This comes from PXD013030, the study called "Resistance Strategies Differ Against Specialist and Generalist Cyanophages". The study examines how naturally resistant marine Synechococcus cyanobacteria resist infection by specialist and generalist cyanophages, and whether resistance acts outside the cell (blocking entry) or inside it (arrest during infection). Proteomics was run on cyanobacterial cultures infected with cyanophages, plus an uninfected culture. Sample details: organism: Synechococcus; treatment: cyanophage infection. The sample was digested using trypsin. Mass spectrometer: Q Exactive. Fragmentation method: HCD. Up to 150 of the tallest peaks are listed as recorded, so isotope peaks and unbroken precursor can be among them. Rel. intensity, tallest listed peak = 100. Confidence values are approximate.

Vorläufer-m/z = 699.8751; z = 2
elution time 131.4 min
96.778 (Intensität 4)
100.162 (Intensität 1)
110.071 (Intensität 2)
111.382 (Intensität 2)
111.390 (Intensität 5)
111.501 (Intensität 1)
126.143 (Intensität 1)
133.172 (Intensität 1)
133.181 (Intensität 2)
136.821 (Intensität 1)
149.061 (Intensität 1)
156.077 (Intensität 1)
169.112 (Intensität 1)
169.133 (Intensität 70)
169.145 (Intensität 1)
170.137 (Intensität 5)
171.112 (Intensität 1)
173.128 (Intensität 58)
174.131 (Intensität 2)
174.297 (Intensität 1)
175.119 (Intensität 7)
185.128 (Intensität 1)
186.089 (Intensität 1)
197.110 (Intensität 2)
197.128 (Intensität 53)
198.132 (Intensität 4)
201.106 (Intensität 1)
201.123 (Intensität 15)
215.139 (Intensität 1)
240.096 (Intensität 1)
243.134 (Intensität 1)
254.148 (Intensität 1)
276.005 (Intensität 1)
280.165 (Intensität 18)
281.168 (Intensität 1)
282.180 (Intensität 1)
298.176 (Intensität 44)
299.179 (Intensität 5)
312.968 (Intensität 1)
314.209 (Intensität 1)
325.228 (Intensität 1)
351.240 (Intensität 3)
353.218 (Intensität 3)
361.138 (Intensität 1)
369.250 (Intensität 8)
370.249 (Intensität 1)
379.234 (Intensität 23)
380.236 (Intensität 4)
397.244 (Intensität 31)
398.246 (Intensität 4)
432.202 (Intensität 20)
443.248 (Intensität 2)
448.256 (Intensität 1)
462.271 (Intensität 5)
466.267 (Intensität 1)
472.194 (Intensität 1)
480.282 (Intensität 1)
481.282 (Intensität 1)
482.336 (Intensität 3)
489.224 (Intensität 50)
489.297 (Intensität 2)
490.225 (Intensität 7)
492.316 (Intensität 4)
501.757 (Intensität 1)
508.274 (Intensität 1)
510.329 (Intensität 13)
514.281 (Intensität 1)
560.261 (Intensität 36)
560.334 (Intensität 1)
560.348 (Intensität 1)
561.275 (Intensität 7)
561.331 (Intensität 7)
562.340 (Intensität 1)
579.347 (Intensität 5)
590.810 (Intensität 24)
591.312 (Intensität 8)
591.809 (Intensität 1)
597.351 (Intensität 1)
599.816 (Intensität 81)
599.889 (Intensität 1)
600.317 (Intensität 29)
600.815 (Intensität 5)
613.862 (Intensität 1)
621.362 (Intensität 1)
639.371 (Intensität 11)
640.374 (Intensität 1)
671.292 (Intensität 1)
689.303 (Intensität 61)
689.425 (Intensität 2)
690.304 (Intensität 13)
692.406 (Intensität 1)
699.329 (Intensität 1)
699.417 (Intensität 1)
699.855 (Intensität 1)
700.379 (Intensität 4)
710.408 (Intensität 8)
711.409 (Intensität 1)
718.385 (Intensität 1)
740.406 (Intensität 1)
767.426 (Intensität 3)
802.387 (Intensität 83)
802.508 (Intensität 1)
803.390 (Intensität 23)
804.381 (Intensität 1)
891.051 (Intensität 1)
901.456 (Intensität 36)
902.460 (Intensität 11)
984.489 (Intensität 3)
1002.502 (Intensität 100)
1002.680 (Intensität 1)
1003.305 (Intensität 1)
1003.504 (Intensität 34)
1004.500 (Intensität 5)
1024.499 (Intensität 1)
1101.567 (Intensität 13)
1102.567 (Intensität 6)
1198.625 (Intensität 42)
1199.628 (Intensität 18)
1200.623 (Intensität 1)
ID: SIPVTVLEAGPC(+57.02)R
ID confidence: 0.40
Other possibilities: SIPVTLVEAGPC(+57.02)R, probability 0.35
These differ by one swap of neighbours.
Annotation, assuming the first: 169.133 (int. PV-CO), 170.137 (int. PV-CO isotope), 173.128 (a2), 174.131 (a2 isotope), 175.119 (y1), 197.128 (int. PV), 198.132 (int. PV isotope), 201.123 (b2), 215.139 (int. LE-CO), 243.134 (int. LE), 280.165 (b3-H2O), 281.168 (b3-H2O isotope), 298.176 (b3), 299.179 (b3 isotope), 314.209 (int. TVL), 369.250 (a4), 370.249 (a4 isotope), 379.234 (b4-H2O), 380.236 (b4-H2O isotope), 397.244 (b4), 398.246 (b4 isotope), 432.202 (y3), 443.248 (int. TVLE), 472.194 (y4-NH3), 480.282 (b5-H2O), 489.224 (y4), 490.225 (y4 isotope), 501.757 (y9 2+), 510.329 (int. PVTVL), 560.261 (y5), 579.347 (b6-H2O), 590.810 (y11-H2O 2+), 591.312 (y11-H2O 2+ isotope), 591.809 (y11-H2O 2+ 2nd isotope), 599.816 (y11 2+), 600.317 (y11 2+ isotope), 600.815 (y11 2+ 2nd isotope), 639.371 (int. PVTVLE), 640.374 (int. PVTVLE isotope), 671.292 (y6-H2O), 689.303 (y6), 690.304 (y6 isotope), 802.387 (y7), 803.390 (y7 isotope), 901.456 (y8), 902.460 (y8 isotope), 984.489 (y9-H2O), 1002.502 (y9), 1003.504 (y9 isotope), 1004.500 (y9 2nd isotope), 1101.567 (y10), 1102.567 (y10 isotope), 1198.625 (y11), 1199.628 (y11 isotope), 1200.623 (y11 2nd isotope)